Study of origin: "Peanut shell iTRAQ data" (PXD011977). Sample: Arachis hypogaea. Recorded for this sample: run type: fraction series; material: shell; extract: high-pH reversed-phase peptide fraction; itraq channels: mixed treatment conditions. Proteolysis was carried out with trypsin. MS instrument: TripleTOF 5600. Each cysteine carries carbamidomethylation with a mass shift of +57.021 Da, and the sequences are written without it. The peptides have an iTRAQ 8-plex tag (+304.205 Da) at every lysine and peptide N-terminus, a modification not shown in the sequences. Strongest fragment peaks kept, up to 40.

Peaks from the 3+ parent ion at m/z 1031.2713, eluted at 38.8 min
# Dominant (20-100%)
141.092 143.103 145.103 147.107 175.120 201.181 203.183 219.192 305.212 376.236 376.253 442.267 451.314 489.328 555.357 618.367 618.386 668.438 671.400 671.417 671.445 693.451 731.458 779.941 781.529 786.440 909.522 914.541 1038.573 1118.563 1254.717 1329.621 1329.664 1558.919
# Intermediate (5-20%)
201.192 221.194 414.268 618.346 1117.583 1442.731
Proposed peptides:
#1 HLILKDDDIVGILETDEIK (confidence 0.99)
Modifications: only the fixed ones
Chemical formula: C118[13C]21H235N32[15N]3O42
Calculated monoisotopic mass: 3090.7944 Da
Mass error: -0.8 ppm
Explained intensity: 27%
Residues the ladder does not order: K5-D8, I9-G11, T15-D16, E17-I18
Annotation:
- 1558.92: b8
- 451.31: y1
- 442.27: b1
- 555.36: b2
- 305.21: tag ion
- 914.54: b11^2
- 693.45: y3
- 1038.57: y6
- 909.52: y5
- 668.44: b3
- 781.53: b4
- 779.94: b8^2